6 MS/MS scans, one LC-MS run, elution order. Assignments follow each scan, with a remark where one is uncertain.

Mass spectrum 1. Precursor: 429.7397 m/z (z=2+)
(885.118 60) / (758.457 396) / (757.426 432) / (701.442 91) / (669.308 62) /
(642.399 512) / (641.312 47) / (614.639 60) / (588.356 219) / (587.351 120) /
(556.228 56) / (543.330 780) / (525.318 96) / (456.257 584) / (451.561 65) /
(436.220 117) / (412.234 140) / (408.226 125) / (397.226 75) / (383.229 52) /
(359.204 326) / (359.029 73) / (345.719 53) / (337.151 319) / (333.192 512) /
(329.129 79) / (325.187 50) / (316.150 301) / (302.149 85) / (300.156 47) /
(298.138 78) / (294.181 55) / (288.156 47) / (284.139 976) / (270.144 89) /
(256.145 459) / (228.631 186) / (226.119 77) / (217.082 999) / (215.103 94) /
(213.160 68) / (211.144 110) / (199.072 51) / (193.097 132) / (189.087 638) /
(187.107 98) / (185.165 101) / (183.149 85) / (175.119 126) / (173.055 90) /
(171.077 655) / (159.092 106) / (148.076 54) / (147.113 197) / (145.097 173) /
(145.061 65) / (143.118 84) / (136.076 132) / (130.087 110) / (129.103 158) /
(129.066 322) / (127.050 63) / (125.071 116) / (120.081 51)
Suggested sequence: TDVLPWK
Confidence: very strong
Marked peaks:
(885.118 60) ? / (758.457 396) ? / (757.426 432) y6 / (701.442 91) ? / (669.308 62) ? /
(642.399 512) y5 / (641.312 47) ? / (614.639 60) ? / (588.356 219) ? / (587.351 120) ? /
(556.228 56) ? / (543.330 780) y4 / (525.318 96) y4-H2O / (456.257 584) ? / (451.561 65) ? /
(436.220 117) ? / (412.234 140) y3-H2O / (408.226 125) ? / (397.226 75) int. LPW / (383.229 52) ? /
(359.204 326) ? / (359.029 73) ? / (345.719 53) ? / (337.151 319) ? / (333.192 512) y2 /
(329.129 79) ? / (325.187 50) ? / (316.150 301) b3 / (302.149 85) ? / (300.156 47) ? /
(298.138 78) b3-H2O / (294.181 55) ? / (288.156 47) a3 / (284.139 976) ? / (270.144 89) ? /
(256.145 459) ? / (228.631 186) ? / (226.119 77) ? / (217.082 999) b2 / (215.103 94) ? /
(213.160 68) ? / (211.144 110) ? / (199.072 51) b2-H2O / (193.097 132) ? / (189.087 638) a2 /
(187.107 98) ? / (185.165 101) ? / (183.149 85) ? / (175.119 126) ? / (173.055 90) ? /
(171.077 655) ? / (159.092 106) immonium W / (148.076 54) ? / (147.113 197) y1 / (145.097 173) ? /
(145.061 65) ? / (143.118 84) ? / (136.076 132) ? / (130.087 110) y1-NH3 / (129.103 158) y1-H2O /
(129.066 322) ? / (127.050 63) ? / (125.071 116) ? / (120.081 51) ?

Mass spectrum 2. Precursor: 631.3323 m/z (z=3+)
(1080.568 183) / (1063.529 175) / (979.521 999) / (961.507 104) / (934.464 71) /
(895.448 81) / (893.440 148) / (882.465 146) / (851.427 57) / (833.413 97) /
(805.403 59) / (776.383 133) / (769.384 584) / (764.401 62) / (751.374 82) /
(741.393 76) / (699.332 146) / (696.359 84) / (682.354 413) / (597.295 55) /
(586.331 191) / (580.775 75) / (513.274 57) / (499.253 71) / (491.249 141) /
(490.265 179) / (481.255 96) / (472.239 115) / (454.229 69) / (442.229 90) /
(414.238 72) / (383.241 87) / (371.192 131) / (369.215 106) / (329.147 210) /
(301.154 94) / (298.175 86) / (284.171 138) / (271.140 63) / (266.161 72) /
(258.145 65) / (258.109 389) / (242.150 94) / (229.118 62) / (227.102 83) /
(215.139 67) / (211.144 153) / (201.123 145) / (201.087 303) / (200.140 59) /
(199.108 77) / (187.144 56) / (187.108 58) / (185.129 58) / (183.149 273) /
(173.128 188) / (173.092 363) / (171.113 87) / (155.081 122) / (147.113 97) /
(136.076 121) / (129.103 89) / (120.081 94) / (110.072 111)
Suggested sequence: AEGAIAADLTPISPSDVHK
Confidence: very strong
Marked peaks:
(1080.568 183) y10 / (1063.529 175) ? / (979.521 999) y9 / (961.507 104) y9-H2O / (934.464 71) ? /
(895.448 81) b10-H2O / (893.440 148) ? / (882.465 146) y8 / (851.427 57) ? / (833.413 97) ? /
(805.403 59) ? / (776.383 133) ? / (769.384 584) y7 / (764.401 62) ? / (751.374 82) y7-H2O /
(741.393 76) ? / (699.332 146) b8 / (696.359 84) ? / (682.354 413) y6 / (597.295 55) ? /
(586.331 191) ? / (580.775 75) ? / (513.274 57) ? / (499.253 71) ? / (491.249 141) ? /
(490.265 179) y9^2+ / (481.255 96) y9-H2O^2+ / (472.239 115) ? / (454.229 69) ? / (442.229 90) b5 /
(414.238 72) a5 / (383.241 87) y3 / (371.192 131) int. EGAI / (369.215 106) ? / (329.147 210) b4 /
(301.154 94) a4 / (298.175 86) int. PIS / (284.171 138) y2 / (271.140 63) ? / (266.161 72) y2-H2O /
(258.145 65) ? / (258.109 389) b3 / (242.150 94) int. GAI / (229.118 62) int. DL / (227.102 83) ? /
(215.139 67) int. LT / (211.144 153) int. PI / (201.123 145) int. IS / (201.087 303) b2 / (200.140 59) ? /
(199.108 77) int. TP / (187.144 56) int. LT-CO / (187.108 58) ? / (185.129 58) int. AI / (183.149 273) int. PI-CO /
(173.128 188) int. IS-CO / (173.092 363) a2 / (171.113 87) int. TP-CO / (155.081 122) ? / (147.113 97) y1 /
(136.076 121) ? / (129.103 89) y1-H2O / (120.081 94) ? / (110.072 111) immonium H

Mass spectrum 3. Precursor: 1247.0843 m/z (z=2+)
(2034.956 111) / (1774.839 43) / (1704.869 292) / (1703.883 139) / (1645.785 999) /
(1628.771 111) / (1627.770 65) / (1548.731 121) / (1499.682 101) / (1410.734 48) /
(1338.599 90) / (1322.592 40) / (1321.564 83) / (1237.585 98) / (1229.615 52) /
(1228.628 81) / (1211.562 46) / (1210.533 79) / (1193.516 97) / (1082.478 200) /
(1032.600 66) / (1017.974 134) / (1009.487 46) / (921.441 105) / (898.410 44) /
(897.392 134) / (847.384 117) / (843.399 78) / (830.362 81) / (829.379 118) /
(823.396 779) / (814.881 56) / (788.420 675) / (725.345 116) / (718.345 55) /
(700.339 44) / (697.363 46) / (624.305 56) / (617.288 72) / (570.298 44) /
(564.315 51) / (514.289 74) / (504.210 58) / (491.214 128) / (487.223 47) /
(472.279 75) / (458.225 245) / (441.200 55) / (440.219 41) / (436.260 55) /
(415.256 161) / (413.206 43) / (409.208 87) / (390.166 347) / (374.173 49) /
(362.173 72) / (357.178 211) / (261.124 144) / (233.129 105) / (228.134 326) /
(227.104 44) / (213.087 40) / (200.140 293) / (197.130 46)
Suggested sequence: NIETPYEPPIQQGQGDTSQFDK with an M+1 precursor
Confidence: very strong
Marked peaks:
(2034.956 111) y18 / (1774.839 43) y16 / (1704.869 292) ? / (1703.883 139) ? / (1645.785 999) y15 /
(1628.771 111) y15-NH3 / (1627.770 65) y15-H2O / (1548.731 121) y14 / (1499.682 101) ? / (1410.734 48) ? /
(1338.599 90) y12 / (1322.592 40) ? / (1321.564 83) y12-NH3 / (1237.585 98) precursor-H2O^2+ / (1229.615 52) ? /
(1228.628 81) ? / (1211.562 46) ? / (1210.533 79) y11 / (1193.516 97) y11-NH3 / (1082.478 200) y10 /
(1032.600 66) ? / (1017.974 134) y18^2+ / (1009.487 46) ? / (921.441 105) ? / (898.410 44) ? /
(897.392 134) y8 / (847.384 117) b7 / (843.399 78) ? / (830.362 81) b7-NH3 / (829.379 118) b7-H2O /
(823.396 779) y15^2+ / (814.881 56) y15-NH3^2+ / (788.420 675) ? / (725.345 116) y6 / (718.345 55) b6 /
(700.339 44) b6-H2O / (697.363 46) ? / (624.305 56) y5 / (617.288 72) ? / (570.298 44) ? /
(564.315 51) int. PPIQQ / (514.289 74) ? / (504.210 58) ? / (491.214 128) int. ETPY / (487.223 47) int. PYEP /
(472.279 75) ? / (458.225 245) b4 / (441.200 55) b4-NH3 / (440.219 41) b4-H2O / (436.260 55) ? /
(415.256 161) ? / (413.206 43) ? / (409.208 87) y3 / (390.166 347) int. PYE / (374.173 49) ? /
(362.173 72) int. TPY / (357.178 211) b3 / (261.124 144) int. PY / (233.129 105) int. PY-CO / (228.134 326) b2 /
(227.104 44) int. EP / (213.087 40) ? / (200.140 293) a2 / (197.130 46) ?

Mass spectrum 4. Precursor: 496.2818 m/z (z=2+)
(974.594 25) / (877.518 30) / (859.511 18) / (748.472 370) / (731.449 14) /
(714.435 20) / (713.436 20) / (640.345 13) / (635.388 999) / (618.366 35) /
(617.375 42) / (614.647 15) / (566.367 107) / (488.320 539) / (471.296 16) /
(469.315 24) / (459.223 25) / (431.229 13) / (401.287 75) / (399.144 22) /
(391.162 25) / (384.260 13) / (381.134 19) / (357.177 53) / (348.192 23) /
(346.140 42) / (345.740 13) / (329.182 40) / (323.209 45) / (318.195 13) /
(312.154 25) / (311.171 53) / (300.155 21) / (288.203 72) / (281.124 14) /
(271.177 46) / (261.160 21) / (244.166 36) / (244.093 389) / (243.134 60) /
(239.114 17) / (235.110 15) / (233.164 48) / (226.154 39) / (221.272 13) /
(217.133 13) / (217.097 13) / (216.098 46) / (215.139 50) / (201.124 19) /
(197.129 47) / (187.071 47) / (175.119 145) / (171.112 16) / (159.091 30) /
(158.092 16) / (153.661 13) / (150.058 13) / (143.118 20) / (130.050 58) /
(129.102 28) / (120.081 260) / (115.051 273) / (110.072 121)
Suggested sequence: GGELFSLLR
Confidence: very strong
Marked peaks:
(974.594 25) ? / (877.518 30) y7 / (859.511 18) y7-H2O / (748.472 370) y6 / (731.449 14) y6-NH3 /
(714.435 20) ? / (713.436 20) ? / (640.345 13) ? / (635.388 999) y5 / (618.366 35) y5-NH3 /
(617.375 42) y5-H2O / (614.647 15) ? / (566.367 107) ? / (488.320 539) y4 / (471.296 16) y4-NH3 /
(469.315 24) ? / (459.223 25) ? / (431.229 13) ? / (401.287 75) y3 / (399.144 22) ? /
(391.162 25) ? / (384.260 13) y3-NH3 / (381.134 19) ? / (357.177 53) b4 / (348.192 23) int. LFS /
(346.140 42) ? / (345.740 13) ? / (329.182 40) a4 / (323.209 45) ? / (318.195 13) y5^2+ /
(312.154 25) ? / (311.171 53) ? / (300.155 21) int. GEL / (288.203 72) y2 / (281.124 14) ? /
(271.177 46) y2-NH3 / (261.160 21) int. LF / (244.166 36) ? / (244.093 389) b3 / (243.134 60) int. EL /
(239.114 17) ? / (235.110 15) int. FS / (233.164 48) int. LF-CO / (226.154 39) ? / (221.272 13) ? /
(217.133 13) ? / (217.097 13) int. FS-H2O / (216.098 46) a3 / (215.139 50) int. EL-CO / (201.124 19) int. SL /
(197.129 47) ? / (187.071 47) int. GE / (175.119 145) y1 / (171.112 16) ? / (159.091 30) ? /
(158.092 16) y1-NH3 / (153.661 13) ? / (150.058 13) ? / (143.118 20) ? / (130.050 58) ? /
(129.102 28) ? / (120.081 260) immonium F / (115.051 273) b2 / (110.072 121) ?

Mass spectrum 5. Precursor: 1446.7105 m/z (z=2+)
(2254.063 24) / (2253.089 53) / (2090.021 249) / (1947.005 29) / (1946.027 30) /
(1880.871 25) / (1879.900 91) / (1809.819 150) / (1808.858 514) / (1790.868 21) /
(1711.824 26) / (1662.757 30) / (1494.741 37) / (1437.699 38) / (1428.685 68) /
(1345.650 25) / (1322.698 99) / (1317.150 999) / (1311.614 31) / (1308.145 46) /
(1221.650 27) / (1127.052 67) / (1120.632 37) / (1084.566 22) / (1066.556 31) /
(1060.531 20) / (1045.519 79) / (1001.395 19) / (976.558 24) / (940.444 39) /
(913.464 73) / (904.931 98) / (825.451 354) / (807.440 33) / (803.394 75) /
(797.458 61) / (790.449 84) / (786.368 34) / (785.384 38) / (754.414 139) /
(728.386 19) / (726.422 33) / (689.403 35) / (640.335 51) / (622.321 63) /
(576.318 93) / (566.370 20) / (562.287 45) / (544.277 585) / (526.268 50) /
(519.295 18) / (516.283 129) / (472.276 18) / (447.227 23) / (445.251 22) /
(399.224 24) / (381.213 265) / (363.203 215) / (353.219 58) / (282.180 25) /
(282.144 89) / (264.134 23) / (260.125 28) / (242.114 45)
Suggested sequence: (+57.02)-TTPPSVYPLAPGC(+57.02)GDTTGSSVTLGC(+57.02)LVK
Confidence: weak
Marked peaks:
(2254.063 24) ? / (2253.089 53) y22 / (2090.021 249) y21 / (1947.005 29) ? / (1946.027 30) ? /
(1880.871 25) ? / (1879.900 91) y19 / (1809.819 150) ? / (1808.858 514) y18 / (1790.868 21) y18-H2O /
(1711.824 26) y17 / (1662.757 30) ? / (1494.741 37) y15 / (1437.699 38) ? / (1428.685 68) ? /
(1345.650 25) ? / (1322.698 99) y13 / (1317.150 999) y26^2+ / (1311.614 31) ? / (1308.145 46) y26-H2O^2+ /
(1221.650 27) y12 / (1127.052 67) y22^2+ / (1120.632 37) ? / (1084.566 22) b10 / (1066.556 31) b10-H2O /
(1060.531 20) ? / (1045.519 79) y21^2+ / (1001.395 19) ? / (976.558 24) y9 / (940.444 39) y19^2+ /
(913.464 73) ? / (904.931 98) y18^2+ / (825.451 354) ? / (807.440 33) ? / (803.394 75) b7 /
(797.458 61) ? / (790.449 84) y7 / (786.368 34) ? / (785.384 38) b7-H2O / (754.414 139) ? /
(728.386 19) ? / (726.422 33) ? / (689.403 35) y6 / (640.335 51) b6 / (622.321 63) b6-H2O /
(576.318 93) y5 / (566.370 20) ? / (562.287 45) ? / (544.277 585) int. PPSVY / (526.268 50) ? /
(519.295 18) y4 / (516.283 129) ? / (472.276 18) ? / (447.227 23) int. PSVY / (445.251 22) ? /
(399.224 24) ? / (381.213 265) int. PPSV / (363.203 215) ? / (353.219 58) ? / (282.180 25) int. PLA /
(282.144 89) int. PPS / (264.134 23) int. PPS-H2O / (260.125 28) b2 / (242.114 45) b2-H2O

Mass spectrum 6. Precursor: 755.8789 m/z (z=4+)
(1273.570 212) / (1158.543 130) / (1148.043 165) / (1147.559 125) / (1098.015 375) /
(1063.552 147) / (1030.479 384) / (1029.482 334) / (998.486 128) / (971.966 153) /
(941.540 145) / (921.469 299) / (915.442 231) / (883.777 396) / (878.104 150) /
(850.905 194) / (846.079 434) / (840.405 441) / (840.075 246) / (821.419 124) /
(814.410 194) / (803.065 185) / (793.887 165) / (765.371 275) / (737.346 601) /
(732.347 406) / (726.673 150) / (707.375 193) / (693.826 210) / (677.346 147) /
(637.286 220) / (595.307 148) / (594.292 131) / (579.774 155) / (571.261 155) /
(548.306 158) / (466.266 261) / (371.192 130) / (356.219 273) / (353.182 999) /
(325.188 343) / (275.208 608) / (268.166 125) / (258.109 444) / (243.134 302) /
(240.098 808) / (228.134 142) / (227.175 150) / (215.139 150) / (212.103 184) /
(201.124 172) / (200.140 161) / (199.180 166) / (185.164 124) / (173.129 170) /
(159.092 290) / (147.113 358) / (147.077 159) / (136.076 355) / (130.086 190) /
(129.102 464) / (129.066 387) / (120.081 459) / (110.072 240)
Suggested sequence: EQLLEIVHDLENLSLDQSEHESADKK with an M+1 precursor
Confidence: very strong
Marked peaks:
(1273.570 212) y11 / (1158.543 130) y10 / (1148.043 165) ? / (1147.559 125) y20^2+ / (1098.015 375) y19^2+ /
(1063.552 147) ? / (1030.479 384) y9 / (1029.482 334) y18^2+ / (998.486 128) ? / (971.966 153) y17^2+ /
(941.540 145) ? / (921.469 299) y24^3+ / (915.442 231) y16^2+ / (883.777 396) y23^3+ / (878.104 150) ? /
(850.905 194) y15^2+ / (846.079 434) y22^3+ / (840.405 441) ? / (840.075 246) ? / (821.419 124) ? /
(814.410 194) y7 / (803.065 185) y21^3+ / (793.887 165) y14^2+ / (765.371 275) y20^3+ / (737.346 601) y13^2+ /
(732.347 406) y19^3+ / (726.673 150) ? / (707.375 193) ? / (693.826 210) y12^2+ / (677.346 147) y6 /
(637.286 220) y11^2+ / (595.307 148) b5-H2O / (594.292 131) ? / (579.774 155) y10^2+ / (571.261 155) y10-NH3^2+ /
(548.306 158) y5 / (466.266 261) b4-H2O / (371.192 130) b3 / (356.219 273) int. LLE / (353.182 999) b3-H2O /
(325.188 343) ? / (275.208 608) y2 / (268.166 125) ? / (258.109 444) b2 / (243.134 302) int. LE /
(240.098 808) b2-H2O / (228.134 142) int. NL / (227.175 150) int. LL / (215.139 150) int. LE-CO / (212.103 184) ? /
(201.124 172) int. LS / (200.140 161) int. NL-CO / (199.180 166) int. LL-CO / (185.164 124) ? / (173.129 170) int. LS-CO /
(159.092 290) ? / (147.113 358) y1 / (147.077 159) ? / (136.076 355) ? / (130.086 190) y1-NH3 /
(129.102 464) y1-H2O / (129.066 387) ? / (120.081 459) ? / (110.072 240) immonium H

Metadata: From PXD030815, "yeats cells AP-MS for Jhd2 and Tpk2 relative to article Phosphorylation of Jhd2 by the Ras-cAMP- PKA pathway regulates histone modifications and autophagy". Species of origin: Saccharomyces cerevisiae. The study asks how glucose availability, via the Ras-cAMP-PKA pathway, regulates histone H3K4 trimethylation through phosphorylation of the demethylase Jhd2 by the PKA subunit Tpk2. Affinity purification-mass spectrometry of tagged Jhd2 and Tpk2 from yeast was used to find interacting proteins and to map Jhd2 phosphorylation sites (S321, S340). Conditions of this sample: material: affinity-purified protein complexes from cell lysate; medium: YPD rich medium; time: grown to OD600 1.0; extract: anti-FLAG or IgG bead affinity purification, on-bead trypsin digest. The enzyme used for digestion was trypsin. Note that the data were acquired on Q Exactive HF with HCD fragmentation.